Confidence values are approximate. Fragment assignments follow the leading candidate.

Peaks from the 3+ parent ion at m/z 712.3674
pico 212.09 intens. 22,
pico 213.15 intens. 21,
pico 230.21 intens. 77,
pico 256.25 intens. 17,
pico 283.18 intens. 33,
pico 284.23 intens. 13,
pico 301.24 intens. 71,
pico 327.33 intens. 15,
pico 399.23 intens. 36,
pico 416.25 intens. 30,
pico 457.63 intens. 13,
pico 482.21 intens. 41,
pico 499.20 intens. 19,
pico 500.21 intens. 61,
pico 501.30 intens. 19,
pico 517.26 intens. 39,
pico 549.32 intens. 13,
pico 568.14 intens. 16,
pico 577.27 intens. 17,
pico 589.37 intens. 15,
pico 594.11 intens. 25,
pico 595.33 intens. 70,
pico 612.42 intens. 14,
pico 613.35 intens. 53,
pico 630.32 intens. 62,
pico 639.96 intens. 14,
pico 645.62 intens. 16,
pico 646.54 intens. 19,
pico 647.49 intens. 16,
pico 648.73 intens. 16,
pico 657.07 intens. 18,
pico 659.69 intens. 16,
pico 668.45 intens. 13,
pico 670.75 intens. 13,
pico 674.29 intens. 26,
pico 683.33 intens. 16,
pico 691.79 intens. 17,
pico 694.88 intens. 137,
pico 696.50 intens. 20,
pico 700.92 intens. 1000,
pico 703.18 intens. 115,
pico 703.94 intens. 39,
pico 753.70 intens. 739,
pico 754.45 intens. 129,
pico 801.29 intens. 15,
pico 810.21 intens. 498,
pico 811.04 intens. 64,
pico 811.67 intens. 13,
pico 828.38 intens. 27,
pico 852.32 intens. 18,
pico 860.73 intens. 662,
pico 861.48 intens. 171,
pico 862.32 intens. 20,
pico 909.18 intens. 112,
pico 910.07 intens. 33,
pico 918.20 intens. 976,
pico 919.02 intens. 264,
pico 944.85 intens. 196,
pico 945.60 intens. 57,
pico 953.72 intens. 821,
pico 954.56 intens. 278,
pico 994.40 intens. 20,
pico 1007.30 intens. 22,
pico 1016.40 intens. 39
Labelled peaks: 703.18 y12++, 753.70 y13++, 810.21 y14++, 860.73 y15++, 918.20 y16++, 953.72 y17++, 674.29 y18+++, 230.21 b2, 301.24 b3, 416.25 b4, 517.26 b5, 630.32 b6, 909.18 y16-H2O++, 944.85 y17-H2O++, 212.09 b2-H2O, 283.18 b3-H2O, 399.23 b4-NH3, 500.21 b5-NH3, 613.35 b6-NH3, 828.38 b8-H2O, 501.30 b5-NH3 isotope
Best match: DNADTITDFEVAIDKLNLK (confidence 90%)
Precursor mass error: +0.5 ppm | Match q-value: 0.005 | Neutral mass: 2134.080 Da | Residues the ladder does not order: D8-K19

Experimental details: Organisms in this study: Bathymodiolus thermophilus and Bathymodiolus azoricus. Conditions of this sample: material: gill tissue. Proteins were subjected to digestion with trypsin. Fragments were measured at unit resolution, so match them within 0.5 m/z.